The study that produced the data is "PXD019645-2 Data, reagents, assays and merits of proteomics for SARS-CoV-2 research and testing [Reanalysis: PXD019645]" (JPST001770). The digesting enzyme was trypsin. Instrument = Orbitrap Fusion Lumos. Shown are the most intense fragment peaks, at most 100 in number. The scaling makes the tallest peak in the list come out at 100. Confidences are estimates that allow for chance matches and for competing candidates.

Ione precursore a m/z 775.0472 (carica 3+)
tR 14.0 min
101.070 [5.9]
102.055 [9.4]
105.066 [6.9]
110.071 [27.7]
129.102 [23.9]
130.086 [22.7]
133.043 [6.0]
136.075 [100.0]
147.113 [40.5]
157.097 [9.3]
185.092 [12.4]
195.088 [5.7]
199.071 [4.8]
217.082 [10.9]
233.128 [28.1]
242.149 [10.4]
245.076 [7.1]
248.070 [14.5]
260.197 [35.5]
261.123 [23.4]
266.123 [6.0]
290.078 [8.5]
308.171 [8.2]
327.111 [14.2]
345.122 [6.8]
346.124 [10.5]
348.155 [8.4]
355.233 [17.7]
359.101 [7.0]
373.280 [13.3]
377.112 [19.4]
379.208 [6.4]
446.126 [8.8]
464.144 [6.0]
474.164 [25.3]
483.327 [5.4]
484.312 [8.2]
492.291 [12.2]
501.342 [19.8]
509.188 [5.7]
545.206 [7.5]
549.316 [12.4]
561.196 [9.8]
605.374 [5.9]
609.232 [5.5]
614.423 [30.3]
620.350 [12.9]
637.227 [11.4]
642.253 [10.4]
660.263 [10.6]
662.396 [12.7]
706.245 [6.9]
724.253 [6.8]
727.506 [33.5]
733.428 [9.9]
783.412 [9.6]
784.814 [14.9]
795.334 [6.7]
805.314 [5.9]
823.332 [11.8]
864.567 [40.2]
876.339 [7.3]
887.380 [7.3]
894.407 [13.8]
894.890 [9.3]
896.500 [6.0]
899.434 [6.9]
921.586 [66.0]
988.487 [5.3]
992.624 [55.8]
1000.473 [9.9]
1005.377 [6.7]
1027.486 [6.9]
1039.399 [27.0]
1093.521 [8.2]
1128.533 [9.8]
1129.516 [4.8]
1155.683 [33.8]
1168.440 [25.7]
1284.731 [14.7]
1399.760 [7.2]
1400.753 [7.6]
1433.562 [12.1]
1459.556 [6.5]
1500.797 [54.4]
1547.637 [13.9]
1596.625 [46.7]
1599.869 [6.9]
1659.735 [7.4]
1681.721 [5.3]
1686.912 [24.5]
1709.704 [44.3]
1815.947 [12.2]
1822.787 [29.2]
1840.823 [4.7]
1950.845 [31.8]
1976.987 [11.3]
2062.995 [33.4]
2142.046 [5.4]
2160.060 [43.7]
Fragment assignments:
147.113 y(1)
260.197 y(2)
373.280 y(3)
501.342 y(4)
614.423 y(5)
727.506 y(6)
864.567 y(7)
921.586 y(8)
992.624 y(9)
1155.683 y(10)
1284.731 y(11)
1399.760 y(12)
1500.797 y(13)
1599.869 y(14)
1686.912 y(15)
1815.947 y(16)
988.487 y(17)²⁺
2062.995 y(18)
2160.060 y(19)
261.123 b(2)
348.155 b(3)
637.227 b(5)
724.253 b(6)
823.332 b(7)
1039.399 b(9)
1168.440 b(10)
1459.556 b(13)
1596.625 b(14)
1709.704 b(15)
1822.787 b(16)
1950.845 b(17)
129.102 y(1)-H2O
130.086 y(1)-NH3
483.327 y(4)-H2O
484.312 y(4)-NH3
2142.046 y(19)-H2O
706.245 b(6)-H2O
805.314 b(7)-H2O
233.128 a(2)
609.232 a(5)
795.334 a(7)
1681.721 a(15)
157.097 PS-CO internal
185.092 PS internal
195.088 GH internal
199.071 ES-H2O internal
217.082 ES internal
242.149 IQ internal
245.076 DE internal
248.070 SC[Carbamidomethyl] internal
266.123 AGH internal
290.078 C[Carbamidomethyl]E internal
308.171 GHL internal
327.111 PSC[Carbamidomethyl]-H2O internal
345.122 PSC[Carbamidomethyl] internal
346.124 TDE internal
355.233 LIQ internal
359.101 SC[Carbamidomethyl]E-H2O internal
377.112 SC[Carbamidomethyl]E internal
379.208 AGHL internal
464.144 SC[Carbamidomethyl]ES internal
474.164 PSC[Carbamidomethyl]E internal
492.291 HLIQ internal
509.188 TDEY internal
561.196 PSC[Carbamidomethyl]ES internal
660.263 PSC[Carbamidomethyl]ESV internal
101.070 imm Q
102.055 imm E
110.071 imm H
133.043 imm C(cam)
136.075 imm Y
1400.753 y(12) M+1
Putative IDs:
- YPSC[Carbamidomethyl]ESVTDEYAGHLIQILK (confidence 70%)
- YPSC[Carbamidomethyl]ESVTDEYAGHIIQILK (confidence 30%)
I/L variants: identical fragment masses.
Measured neutral mass: 2322.120 Da